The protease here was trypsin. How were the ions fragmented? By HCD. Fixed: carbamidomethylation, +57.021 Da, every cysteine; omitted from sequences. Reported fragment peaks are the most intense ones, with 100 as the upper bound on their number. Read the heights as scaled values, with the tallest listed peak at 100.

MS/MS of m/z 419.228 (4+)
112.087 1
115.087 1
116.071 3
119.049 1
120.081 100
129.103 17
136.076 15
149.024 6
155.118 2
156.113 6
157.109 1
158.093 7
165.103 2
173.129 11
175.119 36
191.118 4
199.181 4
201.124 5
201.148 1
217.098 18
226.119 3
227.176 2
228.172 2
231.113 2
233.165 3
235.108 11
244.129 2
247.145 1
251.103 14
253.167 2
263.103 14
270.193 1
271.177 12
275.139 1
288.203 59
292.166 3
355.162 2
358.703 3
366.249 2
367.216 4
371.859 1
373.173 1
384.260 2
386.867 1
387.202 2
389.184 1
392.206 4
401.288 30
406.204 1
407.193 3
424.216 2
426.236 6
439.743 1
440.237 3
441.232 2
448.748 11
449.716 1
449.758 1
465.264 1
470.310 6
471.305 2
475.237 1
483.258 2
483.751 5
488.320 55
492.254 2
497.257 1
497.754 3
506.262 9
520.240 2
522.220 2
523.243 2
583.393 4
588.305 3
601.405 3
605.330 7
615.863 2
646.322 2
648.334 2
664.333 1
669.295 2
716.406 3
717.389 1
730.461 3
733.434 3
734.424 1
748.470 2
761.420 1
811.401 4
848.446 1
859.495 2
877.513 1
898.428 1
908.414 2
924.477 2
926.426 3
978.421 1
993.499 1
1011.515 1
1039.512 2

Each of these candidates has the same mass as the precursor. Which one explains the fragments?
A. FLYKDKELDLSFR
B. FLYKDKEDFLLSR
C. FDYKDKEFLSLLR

Select C (FDYKDKEFLSLLR).

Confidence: 0.99
Assigned peaks:
y1: 175.119
y2: 288.203
y3: 401.288
y3++: 201.148
y4: 488.320
y5: 601.405
y6: 748.470
y7: 877.513
b2: 263.103
b5: 669.295
b7: 926.426
y1-H2O: 157.109
y1-NH3: 158.093
y2-H2O: 270.193
y2-NH3: 271.177
y3-NH3: 384.260
y4-H2O: 470.310
y5-H2O: 583.393
y6-H2O: 730.461
y10-H2O++: 615.863
b7-H2O: 908.414
a2: 235.108
a7: 898.428
int LS-CO: 173.129
int LL-CO: 199.181
int LS: 201.124
int LL: 227.176
int KD: 244.129
int YK: 292.166
int DKE-H2O: 355.162
int DKE: 373.173
int DYK: 407.193
int DKEF: 520.240
int DYKD: 522.220
imm(R-NH3): 112.087
imm(F): 120.081
imm(Y): 136.076